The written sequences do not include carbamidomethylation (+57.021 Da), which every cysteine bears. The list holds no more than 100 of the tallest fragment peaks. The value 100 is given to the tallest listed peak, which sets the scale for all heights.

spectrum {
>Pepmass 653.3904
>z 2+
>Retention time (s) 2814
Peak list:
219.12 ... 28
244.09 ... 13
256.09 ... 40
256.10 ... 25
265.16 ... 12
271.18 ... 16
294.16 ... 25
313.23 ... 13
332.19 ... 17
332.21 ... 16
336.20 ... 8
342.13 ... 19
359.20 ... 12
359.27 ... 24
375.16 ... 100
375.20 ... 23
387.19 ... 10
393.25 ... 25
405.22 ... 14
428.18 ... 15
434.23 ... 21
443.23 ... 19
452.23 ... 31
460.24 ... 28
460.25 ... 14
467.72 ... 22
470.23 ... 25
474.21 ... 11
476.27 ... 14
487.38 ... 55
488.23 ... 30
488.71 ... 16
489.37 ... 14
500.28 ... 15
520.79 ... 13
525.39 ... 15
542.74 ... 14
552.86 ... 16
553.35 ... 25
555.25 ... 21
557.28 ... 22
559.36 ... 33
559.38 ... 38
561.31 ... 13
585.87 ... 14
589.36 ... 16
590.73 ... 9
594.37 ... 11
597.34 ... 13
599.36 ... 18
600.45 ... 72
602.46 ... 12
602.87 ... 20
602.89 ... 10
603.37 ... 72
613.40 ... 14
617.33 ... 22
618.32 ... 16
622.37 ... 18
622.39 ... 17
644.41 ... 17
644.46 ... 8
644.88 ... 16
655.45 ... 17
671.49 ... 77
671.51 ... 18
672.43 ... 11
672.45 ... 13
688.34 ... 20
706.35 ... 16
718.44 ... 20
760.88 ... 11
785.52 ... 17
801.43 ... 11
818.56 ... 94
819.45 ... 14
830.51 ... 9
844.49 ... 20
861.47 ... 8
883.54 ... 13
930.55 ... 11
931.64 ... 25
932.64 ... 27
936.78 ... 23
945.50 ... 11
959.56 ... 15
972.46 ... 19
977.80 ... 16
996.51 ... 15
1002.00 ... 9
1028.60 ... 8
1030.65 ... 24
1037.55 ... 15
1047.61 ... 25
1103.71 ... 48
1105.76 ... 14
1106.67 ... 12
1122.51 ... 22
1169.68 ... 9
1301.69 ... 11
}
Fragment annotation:
359.27 → y3
600.45 → y5
671.49 → y6
818.56 → y7
931.64 → y8
1103.71 → y10
602.87 → y11++
375.16 → b4
488.23 → b5
706.35 → b7
819.45 → b8
470.23 → b5-H2O
688.34 → b7-H2O
801.43 → b8-H2O
1028.60 → b10-H2O
644.88 → precursor-NH3++
932.64 → y8 13C
Best match: TTGDLFAIKVLK
P(correct): 0.99
Modified residues: none | Molecular formula: C61H104N14O17 | Monoisotopic mass: 1304.7704 Da | Precursor mass error: -3.2 ppm | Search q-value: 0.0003 | Measured neutral mass: 1304.766 Da | Order taken from the database: G3-D4, V10-K12

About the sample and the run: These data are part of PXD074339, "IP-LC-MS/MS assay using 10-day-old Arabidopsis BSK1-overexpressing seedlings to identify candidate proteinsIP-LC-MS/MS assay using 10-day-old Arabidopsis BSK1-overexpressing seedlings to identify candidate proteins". In terms of species, the sample is from Arabidopsis thaliana. Experimental condition: material: seedlings; time: 10 days; extract: anti-GFP immunoprecipitation. The sample was digested using trypsin. Data were collected with CID fragmentation on timsTOF Pro.